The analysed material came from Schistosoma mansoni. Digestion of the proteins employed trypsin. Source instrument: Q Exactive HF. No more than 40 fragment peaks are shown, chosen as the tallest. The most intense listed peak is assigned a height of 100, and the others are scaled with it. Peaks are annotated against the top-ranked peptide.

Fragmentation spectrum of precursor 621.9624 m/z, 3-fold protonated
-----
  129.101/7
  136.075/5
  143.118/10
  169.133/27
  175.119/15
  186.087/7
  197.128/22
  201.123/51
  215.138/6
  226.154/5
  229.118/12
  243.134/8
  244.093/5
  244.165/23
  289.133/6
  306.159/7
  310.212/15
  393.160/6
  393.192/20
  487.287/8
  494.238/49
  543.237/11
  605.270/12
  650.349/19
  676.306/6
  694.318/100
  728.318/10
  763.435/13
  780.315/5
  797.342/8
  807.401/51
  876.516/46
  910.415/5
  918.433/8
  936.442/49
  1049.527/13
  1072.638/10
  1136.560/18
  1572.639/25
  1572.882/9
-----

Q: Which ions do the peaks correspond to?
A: y6 694.318; y7 807.401; a2 201.123; y8 936.442; y4 494.238; y3 393.192; y10 1136.560; y1 175.119; y9 1049.527; b2 229.118; y5-18 605.270; b5 543.237; b7 728.318; y8-18 918.433; b8-18 797.342; int(LE) 243.134; int(NA) 186.087; y2 306.159; y6-18 676.306; y2-17 289.133; int(LE-28) 215.138; int(EN) 244.093

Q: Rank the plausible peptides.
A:
* DLENANASLELAETSMR | 0.99
Probable co-eluting peptide: GLPVLLYGSVPK (2+), giving y2 244.165; y5 487.287; y6 650.349; y7 763.435; y8 876.516; y10 1072.638